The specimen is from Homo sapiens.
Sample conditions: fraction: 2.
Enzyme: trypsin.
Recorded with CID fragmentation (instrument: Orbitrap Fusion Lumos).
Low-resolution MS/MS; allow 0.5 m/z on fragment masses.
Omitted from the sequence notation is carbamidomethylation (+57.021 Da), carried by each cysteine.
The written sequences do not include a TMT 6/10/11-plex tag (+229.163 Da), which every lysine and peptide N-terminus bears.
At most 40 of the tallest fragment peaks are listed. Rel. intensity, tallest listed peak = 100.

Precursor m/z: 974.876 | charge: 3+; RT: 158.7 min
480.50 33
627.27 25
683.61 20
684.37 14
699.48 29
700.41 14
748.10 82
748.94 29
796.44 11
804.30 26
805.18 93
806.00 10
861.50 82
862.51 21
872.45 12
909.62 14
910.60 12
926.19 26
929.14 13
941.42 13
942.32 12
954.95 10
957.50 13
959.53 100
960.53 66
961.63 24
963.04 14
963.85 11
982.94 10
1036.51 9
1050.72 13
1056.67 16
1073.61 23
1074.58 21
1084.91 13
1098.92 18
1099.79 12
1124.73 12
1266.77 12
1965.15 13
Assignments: {"862.51": "y5", "959.53": "y6", "480.50": "y6++", "1073.61": "y7", "957.50": "y14++", "699.48": "b4", "796.44": "b5", "909.62": "b6", "683.61": "b10++", "748.10": "b11++", "861.50": "b13++", "982.94": "b15++", "1056.67": "y7-NH3", "700.41": "b4 13C", "960.53": "y6 13C"}
Possible sequences:
- QEVLPLTLELEILENPPEEMK, 0.90
Modifications: only the fixed ones
Chemical formula: C126[13C]8H222N26[15N]2O41S
Intensity explained: 53%
Bonds covered: 10 of 20
Protein: Eukaryotic translation initiation factor 4 gamma 3 (EIF4G3, O43432)
Species: Homo sapiens
Observed mass: 2921.606 Da
Residues whose order the peaks leave open: Q1-L4, L8-L10, P17-K21